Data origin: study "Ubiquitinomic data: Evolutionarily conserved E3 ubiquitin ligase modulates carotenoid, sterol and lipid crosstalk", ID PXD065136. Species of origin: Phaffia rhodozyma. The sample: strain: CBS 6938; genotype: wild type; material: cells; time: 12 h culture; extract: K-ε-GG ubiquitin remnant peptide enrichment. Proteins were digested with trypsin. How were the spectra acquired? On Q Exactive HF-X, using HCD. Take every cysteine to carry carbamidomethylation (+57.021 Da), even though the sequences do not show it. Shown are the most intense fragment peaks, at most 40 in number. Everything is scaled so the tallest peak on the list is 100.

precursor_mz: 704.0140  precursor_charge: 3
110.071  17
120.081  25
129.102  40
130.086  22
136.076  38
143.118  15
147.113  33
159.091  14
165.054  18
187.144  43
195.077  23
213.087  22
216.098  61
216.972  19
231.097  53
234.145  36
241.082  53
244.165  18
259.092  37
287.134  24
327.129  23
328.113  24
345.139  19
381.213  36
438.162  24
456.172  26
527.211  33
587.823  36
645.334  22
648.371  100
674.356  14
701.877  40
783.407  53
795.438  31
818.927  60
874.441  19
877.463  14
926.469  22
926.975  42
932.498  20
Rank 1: EESQAYLDK[GG]HFPGIFSK, probability 99%
Molecular formula: C96H140N24O30
Theoretical neutral mass: 2109.0167 Da
Precursor mass error: +1.6 ppm
Intensity explained: 82%
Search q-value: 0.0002
Source protein: HAD-like domain (A0A0F7SWF8)
Species: Phaffia rhodozyma
Precursor neutral mass: 2109.020 Da
Order not shown by the fragments: S3-Q4, P12-I14
Peak annotations: {"y6": 648.371, "internal-SQ": 216.098, "y13++": 818.927, "b2-H2O": 241.082, "a2": 231.097, "y12++": 783.407, "y15++ 13C": 926.975, "y11++": 701.877, "y1-H2O": 129.102, "imm. Y": 136.076, "b2": 259.092, "y9++": 587.823, "y3": 381.213, "y2": 234.145, "b5-H2O": 527.211, "y1": 147.113, "y7": 795.438, "b4-H2O": 456.172, "imm. F": 120.081, "internal-SQA": 287.134, "b3-H2O": 328.113, "internal-ESQ-H2O": 327.129, "y1-NH3": 130.086, "y15++": 926.469, "y10++": 645.334, "y8": 932.498, "y14-NH3++": 874.441, "internal-ESQ": 345.139, "imm. H": 110.071}